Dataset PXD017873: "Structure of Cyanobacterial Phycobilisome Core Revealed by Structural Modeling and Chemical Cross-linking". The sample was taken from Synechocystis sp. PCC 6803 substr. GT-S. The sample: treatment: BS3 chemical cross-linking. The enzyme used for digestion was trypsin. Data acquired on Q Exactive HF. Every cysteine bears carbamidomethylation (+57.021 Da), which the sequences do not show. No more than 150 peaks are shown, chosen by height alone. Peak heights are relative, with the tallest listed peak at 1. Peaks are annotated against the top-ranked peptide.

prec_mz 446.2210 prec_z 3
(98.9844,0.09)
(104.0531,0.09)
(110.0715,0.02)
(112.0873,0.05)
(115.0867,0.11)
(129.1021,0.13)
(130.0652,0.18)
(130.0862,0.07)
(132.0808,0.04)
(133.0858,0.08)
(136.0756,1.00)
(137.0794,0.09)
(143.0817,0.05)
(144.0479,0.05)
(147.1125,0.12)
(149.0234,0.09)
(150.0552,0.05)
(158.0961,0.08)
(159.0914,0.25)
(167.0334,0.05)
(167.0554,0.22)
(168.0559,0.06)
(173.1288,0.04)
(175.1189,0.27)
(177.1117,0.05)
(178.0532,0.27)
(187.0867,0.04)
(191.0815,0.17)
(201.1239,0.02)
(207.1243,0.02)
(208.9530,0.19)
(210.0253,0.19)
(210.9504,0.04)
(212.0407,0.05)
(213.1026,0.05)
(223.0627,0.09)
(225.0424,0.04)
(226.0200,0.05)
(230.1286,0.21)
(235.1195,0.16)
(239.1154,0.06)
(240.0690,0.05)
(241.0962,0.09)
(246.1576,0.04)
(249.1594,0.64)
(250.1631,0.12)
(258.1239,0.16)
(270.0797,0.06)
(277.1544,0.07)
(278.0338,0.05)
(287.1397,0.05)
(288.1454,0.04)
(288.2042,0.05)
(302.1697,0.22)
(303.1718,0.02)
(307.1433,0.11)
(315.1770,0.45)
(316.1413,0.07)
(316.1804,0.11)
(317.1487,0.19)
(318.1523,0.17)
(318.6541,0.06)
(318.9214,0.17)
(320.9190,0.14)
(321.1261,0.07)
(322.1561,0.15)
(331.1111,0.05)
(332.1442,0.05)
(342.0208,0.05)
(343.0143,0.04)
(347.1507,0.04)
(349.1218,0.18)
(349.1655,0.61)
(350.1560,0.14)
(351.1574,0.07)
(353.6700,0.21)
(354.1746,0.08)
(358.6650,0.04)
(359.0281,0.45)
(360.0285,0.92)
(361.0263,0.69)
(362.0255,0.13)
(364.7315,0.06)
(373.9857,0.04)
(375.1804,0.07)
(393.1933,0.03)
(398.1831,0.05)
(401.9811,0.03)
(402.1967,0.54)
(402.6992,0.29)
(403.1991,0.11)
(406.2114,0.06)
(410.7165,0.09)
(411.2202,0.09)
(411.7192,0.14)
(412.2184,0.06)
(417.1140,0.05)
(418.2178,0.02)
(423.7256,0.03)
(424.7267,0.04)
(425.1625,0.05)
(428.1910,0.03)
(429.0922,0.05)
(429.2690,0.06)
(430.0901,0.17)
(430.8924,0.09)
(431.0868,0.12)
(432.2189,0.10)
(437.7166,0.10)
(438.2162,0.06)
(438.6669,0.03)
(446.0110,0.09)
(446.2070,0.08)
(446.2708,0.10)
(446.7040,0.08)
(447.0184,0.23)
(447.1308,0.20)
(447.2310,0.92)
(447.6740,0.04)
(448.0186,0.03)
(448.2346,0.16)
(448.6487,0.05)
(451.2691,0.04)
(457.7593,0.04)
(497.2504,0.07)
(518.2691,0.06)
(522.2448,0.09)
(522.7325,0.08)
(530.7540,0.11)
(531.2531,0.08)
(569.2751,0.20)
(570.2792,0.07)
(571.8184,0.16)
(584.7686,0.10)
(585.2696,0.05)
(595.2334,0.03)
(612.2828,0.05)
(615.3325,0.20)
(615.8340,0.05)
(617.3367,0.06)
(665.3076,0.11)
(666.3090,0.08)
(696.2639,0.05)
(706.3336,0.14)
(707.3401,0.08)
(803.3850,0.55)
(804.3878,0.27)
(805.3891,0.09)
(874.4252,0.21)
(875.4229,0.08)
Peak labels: 110.07 = immonium H | 129.10 = y1-H2O+ | 130.09 = y1-NH3+ | 136.08 = immonium Y | 137.08 = immonium Y M+1 | 147.11 = y1+ | 159.09 = immonium W | 249.16 = a2+ | 250.16 = a2+ M+1 | 277.15 = b2+ | 307.14 = y2+ | 353.67 = y5++ | 354.17 = y8+++ | 398.18 = int. PHY | 402.20 = y6++ | 402.70 = y6++ M+1 | 403.20 = y6++ M+2 | 406.21 = y3+ | 437.72 = y7++ | 438.22 = y7++ M+1 | 497.25 = int. PHYV | 522.24 = y8-NH3++ | 530.75 = y8++ | 531.25 = y8++ M+1 | 569.28 = y4+ | 570.28 = y4+ M+1 | 612.28 = y9++ | 706.33 = y5+ | 707.34 = y5+ M+1 | 803.39 = y6+ | 804.39 = y6+ M+1 | 805.39 = y6+ M+2 | 874.43 = y7+ | 875.42 = y7+ M+1
Proposed sequence: LYWAPHYVCK, probability 0.99
Mods: only the fixed ones
Calculated monoisotopic mass: 1335.6434 Da
Explained intensity: 31%
Bond coverage: 9 of 9
From protein: Phycobiliprotein ApcE (apcE, Q55544)
Position in protein: 591-600
Protein's organism: Synechocystis sp.
Observed mass: 1335.641 Da